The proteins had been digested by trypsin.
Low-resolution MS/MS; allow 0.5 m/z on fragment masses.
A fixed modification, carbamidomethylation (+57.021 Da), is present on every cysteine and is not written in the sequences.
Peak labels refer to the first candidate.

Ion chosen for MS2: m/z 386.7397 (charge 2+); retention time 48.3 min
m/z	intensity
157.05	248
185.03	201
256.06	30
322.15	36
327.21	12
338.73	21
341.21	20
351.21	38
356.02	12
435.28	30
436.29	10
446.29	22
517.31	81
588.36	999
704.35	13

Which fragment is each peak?
  157.05 a2
  185.03 b2
  256.06 b3
  327.21 b4
  351.21 y6^2
  446.29 y3
  517.31 y4
  588.36 y5

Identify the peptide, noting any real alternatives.
ALAAWLK
Assignment confidence: very high
Close rivals: n/a

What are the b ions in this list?
b2, b3 and b4.

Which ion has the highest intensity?
At m/z 588.36 the ion is y5, which denotes the last 5 residues (AAWLK), charge 1+.

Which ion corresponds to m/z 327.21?
You are looking at b4 at m/z 327.21, which corresponds to the first 4 residues (ALAA), charge 1+.